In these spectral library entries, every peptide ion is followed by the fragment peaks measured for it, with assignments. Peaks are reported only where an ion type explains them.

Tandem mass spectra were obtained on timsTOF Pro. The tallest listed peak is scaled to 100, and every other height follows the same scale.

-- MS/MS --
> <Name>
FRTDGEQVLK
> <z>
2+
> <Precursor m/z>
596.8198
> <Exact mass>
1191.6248
	{260.196, 24} = y2
	{304.175, 12} = b2
	{353.660, 13} = b6^2
	{405.222, 9} = b3
	{417.689, 33} = b7^2
	{469.312, 14} = y4-H2O
	{470.295, 13} = y4-NH3
	{487.331, 7} = y4
	{503.217, 12} = b4-NH3
	{514.772, 6} = y9-NH3^2
	{520.251, 42} = b4
	{577.268, 20} = b5
	{587.815, 9} = prec-H2O^2
	{588.303, 12} = prec-NH3^2
	{588.809, 15} = prec-NH3^2 13C
	{673.383, 7} = y6
	{678.318, 11} = a6
	{706.315, 85} = b6
	{788.418, 8} = y7
	{806.374, 12} = a7
	{834.372, 100} = b7
	{905.445, 22} = a8
	{933.436, 33} = b8
Conf.: very high, 99%